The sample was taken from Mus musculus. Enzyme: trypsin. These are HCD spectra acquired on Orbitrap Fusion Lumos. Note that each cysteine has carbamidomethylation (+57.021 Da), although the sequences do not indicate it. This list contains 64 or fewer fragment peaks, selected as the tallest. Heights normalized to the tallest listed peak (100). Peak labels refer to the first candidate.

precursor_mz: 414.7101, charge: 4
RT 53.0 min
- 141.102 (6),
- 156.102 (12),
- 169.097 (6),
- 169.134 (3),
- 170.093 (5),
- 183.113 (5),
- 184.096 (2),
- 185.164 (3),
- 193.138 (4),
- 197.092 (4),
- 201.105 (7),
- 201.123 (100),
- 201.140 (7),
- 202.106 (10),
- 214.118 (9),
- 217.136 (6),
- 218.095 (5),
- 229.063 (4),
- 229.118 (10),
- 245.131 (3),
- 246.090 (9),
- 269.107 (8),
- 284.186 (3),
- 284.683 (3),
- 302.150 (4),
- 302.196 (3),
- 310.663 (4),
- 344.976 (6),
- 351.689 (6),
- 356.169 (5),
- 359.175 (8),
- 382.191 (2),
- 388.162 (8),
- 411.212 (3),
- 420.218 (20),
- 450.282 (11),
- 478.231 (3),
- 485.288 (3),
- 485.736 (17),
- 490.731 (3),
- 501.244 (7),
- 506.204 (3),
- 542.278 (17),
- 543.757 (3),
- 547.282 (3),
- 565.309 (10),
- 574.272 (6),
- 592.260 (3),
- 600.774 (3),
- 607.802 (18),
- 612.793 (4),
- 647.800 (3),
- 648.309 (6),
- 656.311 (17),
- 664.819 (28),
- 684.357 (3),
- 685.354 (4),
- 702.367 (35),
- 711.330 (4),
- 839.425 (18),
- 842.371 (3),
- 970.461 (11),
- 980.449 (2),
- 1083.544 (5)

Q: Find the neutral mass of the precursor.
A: Computed: 1654.811 Da. Method: (m/z − 1.00728) × 4.

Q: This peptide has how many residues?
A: Its length is 13 residues.

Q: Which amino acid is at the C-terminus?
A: Lysine, i.e. K.

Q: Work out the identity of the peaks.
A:
m/z 201.123: a2
m/z 214.118: internal VN
m/z 217.136: internal ML-CO
m/z 218.095: internal NM-CO
m/z 229.118: b2
m/z 245.131: internal ML
m/z 246.090: internal NM
m/z 269.107: internal MH
m/z 351.689: y5^2
m/z 359.175: internal NML
m/z 382.191: internal LMH
m/z 411.212: y6-H2O^2
m/z 420.218: y6^2
m/z 450.282: y3
m/z 485.736: y7^2
m/z 542.278: y8^2
m/z 565.309: y4
m/z 607.802: y9^2
m/z 656.311: y10-NH3^2
m/z 664.819: y10^2
m/z 684.357: y5-H2O
m/z 702.367: y5
m/z 839.425: y6
m/z 970.461: y7
m/z 1083.544: y8

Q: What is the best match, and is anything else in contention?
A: DIVNMLMHHDRFK [very high]